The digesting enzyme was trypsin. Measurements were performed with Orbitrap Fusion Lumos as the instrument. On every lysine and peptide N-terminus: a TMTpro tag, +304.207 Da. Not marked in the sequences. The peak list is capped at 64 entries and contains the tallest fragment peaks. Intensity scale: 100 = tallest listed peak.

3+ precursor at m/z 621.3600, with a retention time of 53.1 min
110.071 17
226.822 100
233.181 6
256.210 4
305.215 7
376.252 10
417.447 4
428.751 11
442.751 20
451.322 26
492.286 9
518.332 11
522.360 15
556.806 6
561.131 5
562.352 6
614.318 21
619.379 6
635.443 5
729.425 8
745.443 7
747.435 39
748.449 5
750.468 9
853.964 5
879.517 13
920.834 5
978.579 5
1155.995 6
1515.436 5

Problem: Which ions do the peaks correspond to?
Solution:
451.322	y1
522.360	y2
635.443	y3
750.468	y4
879.517	y5
978.579	y6
518.332	b3
619.379	b4
747.435	b5
442.751	b6 2+
492.286	b7 2+
556.806	b8 2+
614.318	b9 2+
729.425	b5-H2O
110.071	Imm-H
305.215	cleaved tag

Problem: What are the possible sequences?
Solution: GGVTQHVEDLAK [99%]

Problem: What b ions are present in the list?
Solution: b3, b4, b5, b6, b7, b8 and b9.

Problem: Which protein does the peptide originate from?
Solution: Hypothetical abductin-like protein (Bd0834, Q6MPL5), residues 283 to 294.

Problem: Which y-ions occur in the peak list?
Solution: y1, y2, y3, y4, y5 and y6.